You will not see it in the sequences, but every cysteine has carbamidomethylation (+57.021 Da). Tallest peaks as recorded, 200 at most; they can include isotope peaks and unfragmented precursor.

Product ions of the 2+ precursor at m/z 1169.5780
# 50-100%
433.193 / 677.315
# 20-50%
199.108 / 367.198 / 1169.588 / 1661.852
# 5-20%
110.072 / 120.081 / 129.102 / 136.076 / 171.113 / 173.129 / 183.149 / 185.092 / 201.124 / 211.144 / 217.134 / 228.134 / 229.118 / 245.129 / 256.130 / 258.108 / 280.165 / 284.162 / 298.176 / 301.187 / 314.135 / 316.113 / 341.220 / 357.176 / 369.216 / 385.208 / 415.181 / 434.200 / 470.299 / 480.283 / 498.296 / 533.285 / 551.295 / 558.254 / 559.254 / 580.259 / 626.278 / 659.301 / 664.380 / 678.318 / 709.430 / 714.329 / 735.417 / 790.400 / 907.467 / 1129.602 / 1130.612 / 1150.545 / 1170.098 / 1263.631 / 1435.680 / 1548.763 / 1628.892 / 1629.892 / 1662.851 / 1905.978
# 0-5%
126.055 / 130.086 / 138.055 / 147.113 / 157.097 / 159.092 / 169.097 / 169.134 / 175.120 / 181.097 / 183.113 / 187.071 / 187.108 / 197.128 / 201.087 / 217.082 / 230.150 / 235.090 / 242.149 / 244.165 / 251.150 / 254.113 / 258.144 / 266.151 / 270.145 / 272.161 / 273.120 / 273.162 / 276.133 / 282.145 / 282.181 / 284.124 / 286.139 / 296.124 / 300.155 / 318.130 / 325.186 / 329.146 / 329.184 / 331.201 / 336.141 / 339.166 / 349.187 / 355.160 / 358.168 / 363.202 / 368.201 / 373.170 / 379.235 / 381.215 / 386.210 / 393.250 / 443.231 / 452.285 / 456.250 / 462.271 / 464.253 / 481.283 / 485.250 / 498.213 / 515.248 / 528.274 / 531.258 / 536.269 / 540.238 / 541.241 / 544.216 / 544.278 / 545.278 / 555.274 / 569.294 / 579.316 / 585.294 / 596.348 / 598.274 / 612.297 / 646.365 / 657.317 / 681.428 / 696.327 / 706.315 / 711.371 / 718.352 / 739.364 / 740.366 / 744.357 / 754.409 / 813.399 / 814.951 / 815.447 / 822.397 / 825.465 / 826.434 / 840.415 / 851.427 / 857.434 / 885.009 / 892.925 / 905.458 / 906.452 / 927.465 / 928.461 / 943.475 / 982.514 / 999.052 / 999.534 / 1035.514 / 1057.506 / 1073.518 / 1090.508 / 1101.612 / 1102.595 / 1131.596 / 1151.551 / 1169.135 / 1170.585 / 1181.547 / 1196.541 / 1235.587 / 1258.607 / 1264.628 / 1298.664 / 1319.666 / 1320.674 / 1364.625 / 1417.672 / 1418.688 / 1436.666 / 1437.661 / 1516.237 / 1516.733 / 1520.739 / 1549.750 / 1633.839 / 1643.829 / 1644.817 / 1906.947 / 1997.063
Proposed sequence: HINSVLAGDQDIGDLLPFPTDT
Est. probability: 0.99
Modifications: none
Chemical formula: C103H160N26O36
Precursor error: -3.2 ppm
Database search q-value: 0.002
Species: Saccharomyces cerevisiae
Neutral mass: 2337.141 Da
Cleavage: one end was not made by the enzyme
Order taken from the database: H1-I2, N3-V5, G8-D9, G13-D14, D21-T22
Fragment ions:
- 235.090: y_2
- 336.141: y_3
- 433.193: y_4
- 580.259: y_5
- 677.315: y_6
- 790.400: y_7
- 251.150: b_2
- 551.295: b_5
- 664.380: b_6
- 735.417: b_7
- 907.467: b_9
- 1035.514: b_10
- 1150.545: b_11
- 1263.631: b_12
- 1435.680: b_14
- 718.352: b_14^2+
- 1548.763: b_15
- 1661.852: b_16
- 1905.978: b_18
- 217.082: y_2-H2O
- 318.130: y_3-H2O
- 415.181: y_4-H2O
- 659.301: y_6-H2O
- 533.285: b_5-H2O
- 646.365: b_6-H2O
- 1417.672: b_14-H2O
- 1643.829: b_16-H2O
- 1169.588: prec^2+
- 169.097: int. SV-H2O
- 171.113: int. IG
- 181.097: int. PT-H2O
- 183.149: int. LP-CO
- 187.108: int. SV
- 199.108: int. PT
- 201.124: int. DI-CO
- 211.144: int. LP
- 217.134: int. PF-CO
- 228.134: int. IN
- 229.118: int. DI
- 242.149: int. LAG
- 245.129: int. PF
- 286.139: int. DIG
- 296.124: int. PTD-H2O
- 314.135: int. PTD
- 341.220: int. VLAG
- 357.176: int. QDI
- 443.231: int. PFPT
- 558.254: int. PFPTD
- 110.072: imm H
- 120.081: imm F
- 434.200: y_4 iso1
- 678.318: y_6 iso1
- 1151.551: b_11 iso1
- 1170.098: prec^2+ iso1
- 1264.628: b_12 iso1
- 1662.851: b_16 iso1

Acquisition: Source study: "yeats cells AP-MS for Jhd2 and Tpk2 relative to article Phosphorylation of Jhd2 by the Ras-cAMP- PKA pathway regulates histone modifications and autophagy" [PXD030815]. Source species: Saccharomyces cerevisiae. Yeast grown in YPD to OD600 1.0; bead-beater lysis; anti-FLAG or IgG bead pull-down of tagged bait; on-bead reduction, alkylation, trypsin digestion; C18 desalting; nanoLC (PepMap C18, 70 min gradient) on Q Exactive HF, DDA; Proteome Discoverer search with phosphosites. Experimental condition: material: affinity-purified protein complexes from cell lysate; medium: YPD rich medium; time: grown to OD600 1.0; extract: anti-FLAG or IgG bead affinity purification, on-bead trypsin digest. The proteins underwent trypsin digestion. Fragmentation: HCD; instrument: Q Exactive HF.